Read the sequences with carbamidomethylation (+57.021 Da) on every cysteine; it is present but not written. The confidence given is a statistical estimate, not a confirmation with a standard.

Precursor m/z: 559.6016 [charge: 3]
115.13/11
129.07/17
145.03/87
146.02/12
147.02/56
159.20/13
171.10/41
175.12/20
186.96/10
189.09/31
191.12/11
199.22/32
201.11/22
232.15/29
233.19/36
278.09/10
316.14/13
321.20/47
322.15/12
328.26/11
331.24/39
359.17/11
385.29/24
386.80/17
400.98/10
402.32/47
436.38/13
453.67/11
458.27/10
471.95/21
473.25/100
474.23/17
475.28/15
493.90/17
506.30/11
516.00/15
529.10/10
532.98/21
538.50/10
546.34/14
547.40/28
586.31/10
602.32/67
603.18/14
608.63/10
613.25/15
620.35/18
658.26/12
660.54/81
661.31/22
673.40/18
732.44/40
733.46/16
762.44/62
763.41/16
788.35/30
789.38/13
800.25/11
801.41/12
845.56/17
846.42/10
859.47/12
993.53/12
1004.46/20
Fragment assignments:
175.12 → y1
232.15 → y2
331.24 → y3
402.32 → y4
436.38 → b9-H2O 2+
473.25 → y5
474.23 → y5 isotope
493.90 → b10-H2O 2+
538.50 → b11 2+
602.32 → y6
603.18 → y6 isotope
620.35 → b6
673.40 → y7
788.35 → y8
789.38 → y8 isotope
859.47 → y9
1004.46 → b10
Putative peptide: APSNYSPTADAEAAVGR
Confidence: high, 99%
Other possibilities: none found
Modified residues: none | Chemical formula: C70H109N21O27 | Calculated mass: 1675.7802 Da | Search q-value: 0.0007 | Precursor neutral mass: 1675.783 Da | Stretches of unproven order: A1-S6, P7-T8

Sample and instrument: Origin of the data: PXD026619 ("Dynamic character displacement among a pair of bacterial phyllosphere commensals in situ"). The study's record names Rhizobium sp. Leaf68 and Sphingomonas sp. Leaf257. Protein cleavage by trypsin. Data were collected with HCD fragmentation on Orbitrap Fusion. The fragment scans are low resolution (about ±0.5 m/z).